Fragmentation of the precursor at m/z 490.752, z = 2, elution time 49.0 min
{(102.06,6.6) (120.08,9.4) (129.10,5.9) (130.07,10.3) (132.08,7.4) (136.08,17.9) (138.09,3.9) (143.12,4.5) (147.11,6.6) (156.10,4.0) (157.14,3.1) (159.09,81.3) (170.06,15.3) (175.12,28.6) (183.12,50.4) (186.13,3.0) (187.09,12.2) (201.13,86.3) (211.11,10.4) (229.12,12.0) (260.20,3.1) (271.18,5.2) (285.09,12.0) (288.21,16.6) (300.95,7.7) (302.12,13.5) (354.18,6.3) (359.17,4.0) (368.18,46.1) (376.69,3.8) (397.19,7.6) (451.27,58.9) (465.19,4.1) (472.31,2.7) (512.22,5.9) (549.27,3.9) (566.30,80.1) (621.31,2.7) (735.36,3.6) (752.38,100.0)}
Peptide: EVWDYIR (prob. 0.99)
Chemical formula: C46H65N11O13
Theoretical neutral mass: 979.4763 Da
Explained intensity: 77%
Cleavages seen: 5 of 6
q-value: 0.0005
Order not shown by the fragments: E1-V2
Identified fragments: 175.12 = y1 +R, 288.21 = y2 +I, 451.27 = y3 +Y, 566.30 = y4 +D, 752.38 = y5 +W, 376.69 = y5²⁺, 229.12 = b2 +EV, 271.18 = y2-NH3, 549.27 = y4-NH3, 735.36 = y5-NH3, 368.18 = y5-NH3²⁺, 211.11 = b2-H2O, 397.19 = b3-H2O, 512.22 = b4-H2O, 102.06 = a1, 201.13 = a2, 302.12 = internal WD, 465.19 = internal WDY, 136.08 = imm. Y, 159.09 = imm. W

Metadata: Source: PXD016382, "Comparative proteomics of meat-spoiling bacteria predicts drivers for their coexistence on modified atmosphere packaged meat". Sample conditions: material: bacterial cells; medium: meat simulation medium; time: exponential growth phase. The enzyme used for digestion was trypsin. Instrument: Q Exactive HF-X; fragmentation: HCD.